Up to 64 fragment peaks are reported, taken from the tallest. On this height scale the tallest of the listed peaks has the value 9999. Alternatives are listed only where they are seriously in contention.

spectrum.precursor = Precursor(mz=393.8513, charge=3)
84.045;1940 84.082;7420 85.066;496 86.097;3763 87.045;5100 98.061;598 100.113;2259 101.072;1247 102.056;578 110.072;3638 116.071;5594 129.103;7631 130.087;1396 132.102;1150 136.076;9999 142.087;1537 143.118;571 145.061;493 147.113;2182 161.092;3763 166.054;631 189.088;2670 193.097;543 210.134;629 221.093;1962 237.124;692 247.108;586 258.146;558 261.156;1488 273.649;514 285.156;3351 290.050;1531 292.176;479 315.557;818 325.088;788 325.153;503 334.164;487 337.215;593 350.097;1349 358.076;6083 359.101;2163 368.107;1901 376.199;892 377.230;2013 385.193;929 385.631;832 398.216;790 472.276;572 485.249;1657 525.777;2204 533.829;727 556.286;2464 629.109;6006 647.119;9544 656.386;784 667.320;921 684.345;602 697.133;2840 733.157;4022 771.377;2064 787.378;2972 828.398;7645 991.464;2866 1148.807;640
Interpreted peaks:
  147.113 y1
  261.156 y2
  398.216 y3
  485.249 y4
  556.286 y5
  684.345 y6
  771.377 y7
  828.398 y8
  991.464 y9
  189.088 b2
  129.103 y1-H2O
  130.087 y1-NH3
  667.320 y6-NH3
  334.164 y6-NH3++
  161.092 a2
  84.045 immonium Q-NH3
  84.082 immonium K-NH3
  101.072 immonium Q
  110.072 immonium H
  136.076 immonium Y
Rank 1: STYGSQASHNK 99%
Elemental formula: C48H74N16O19
Theoretical neutral mass: 1178.5316 Da
Share of listed intensity explained: 43%
Cleavages seen: 9 of 10
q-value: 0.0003
Source protein: Forkhead box protein O1 (FOXO1, Q12778)
Position in protein: 505-515
Measured neutral mass: 1178.532 Da
Residues whose order the peaks leave open: S1-T2

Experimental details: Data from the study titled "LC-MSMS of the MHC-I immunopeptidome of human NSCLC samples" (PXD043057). Organism(s): Homo sapiens. Sample conditions: material: lung tumor tissue; clinical group: non-small cell lung carcinoma; extract: MHC class I immunoprecipitation (W6/32), eluted peptides. Proteolytic digestion was not part of the sample preparation. Instrument for these spectra: orbitrap.